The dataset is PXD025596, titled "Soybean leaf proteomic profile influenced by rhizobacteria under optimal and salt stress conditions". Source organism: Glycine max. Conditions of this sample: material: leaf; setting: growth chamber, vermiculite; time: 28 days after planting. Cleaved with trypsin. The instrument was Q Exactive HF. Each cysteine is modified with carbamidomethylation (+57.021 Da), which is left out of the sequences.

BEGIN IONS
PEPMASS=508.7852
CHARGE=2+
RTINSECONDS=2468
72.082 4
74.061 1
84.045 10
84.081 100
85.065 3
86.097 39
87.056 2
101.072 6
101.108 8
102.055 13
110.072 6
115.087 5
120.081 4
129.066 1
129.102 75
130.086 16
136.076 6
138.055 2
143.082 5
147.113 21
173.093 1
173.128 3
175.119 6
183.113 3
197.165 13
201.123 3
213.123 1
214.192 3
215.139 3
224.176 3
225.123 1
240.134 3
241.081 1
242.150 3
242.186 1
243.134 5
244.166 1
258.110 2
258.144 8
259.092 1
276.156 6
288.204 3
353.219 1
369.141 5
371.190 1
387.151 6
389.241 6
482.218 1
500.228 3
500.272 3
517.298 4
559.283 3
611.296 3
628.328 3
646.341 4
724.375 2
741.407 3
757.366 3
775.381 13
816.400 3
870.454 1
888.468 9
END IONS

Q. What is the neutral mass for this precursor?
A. By the relation M = (m/z − 1.00728) × 2, M is 1015.556 Da.

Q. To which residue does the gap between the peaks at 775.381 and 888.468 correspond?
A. Difference 113.087, in line with leucine or isoleucine (L/I) (residue mass 113.084).

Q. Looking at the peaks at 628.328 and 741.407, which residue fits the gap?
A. A residue mass of 113.084, that of leucine or isoleucine (L/I), matches the observed gap of 113.079.

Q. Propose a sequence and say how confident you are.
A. KIEEQLEK (0.90) or KLEEQLEK (0.10)

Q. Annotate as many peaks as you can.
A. imm(E-H2O) at 84.045 | imm(K-NH3) at 84.081 | imm(L/I) at 86.097 | imm(Q) at 101.072 | a1 at 101.108 | imm(E) at 102.055 | y1-H2O at 129.102 | y1-NH3 at 130.086 | y1 at 147.113 | a2 at 214.192 | b2-H2O at 224.176 | b2 at 242.186 | y2-H2O at 258.144 | y2 at 276.156 | b3-H2O at 353.219 | int EEQ-H2O at 369.141 | int EQL at 371.190 | int EEQ at 387.151 | y3 at 389.241 | b4 at 500.272 | y4 at 517.298 | b5-NH3 at 611.296 | b5 at 628.328 | y5 at 646.341 | b6 at 741.407 | y6-H2O at 757.366 | y6 at 775.381 | b7 at 870.454 | y7 at 888.468

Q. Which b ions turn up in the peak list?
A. b2, b4, b5, b6 and b7.

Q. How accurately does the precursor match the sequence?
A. The m/z should be 508.7848 in theory, so the error is +0.9 ppm.

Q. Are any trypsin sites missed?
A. 1 skipped, after K1.